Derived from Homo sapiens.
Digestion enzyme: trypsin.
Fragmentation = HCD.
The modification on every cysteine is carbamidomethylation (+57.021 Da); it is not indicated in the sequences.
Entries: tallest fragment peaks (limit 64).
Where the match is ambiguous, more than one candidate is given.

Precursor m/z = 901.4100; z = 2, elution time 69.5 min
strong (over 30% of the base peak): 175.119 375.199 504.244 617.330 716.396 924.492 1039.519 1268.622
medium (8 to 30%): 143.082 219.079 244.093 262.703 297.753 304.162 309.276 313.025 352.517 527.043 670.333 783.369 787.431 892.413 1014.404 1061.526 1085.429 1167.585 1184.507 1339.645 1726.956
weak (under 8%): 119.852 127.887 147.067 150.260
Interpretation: SMQDATQDHAVLEAER with an M+1 precursor
Certainty: 0.90
Modified residues: none
Chemical formula: C72H117N23O29S
Matched intensity: 83%
Bonds covered: 13 of 15
Organism: Homo sapiens
Order taken from the database: S1-M2, Q3-D4
Peak labels:
175.12 y1
219.08 b2
244.09 QD internal
304.16 y2
375.20 y3
504.24 y4
617.33 y5
670.33 y12²⁺
716.40 y6
783.37 y14-NH3²⁺
787.43 y7
892.41 parent-NH3²⁺
924.49 y8
1014.40 b9
1039.52 y9
1085.43 b10
1167.59 y10
1184.51 b11
1268.62 y11
1339.65 y12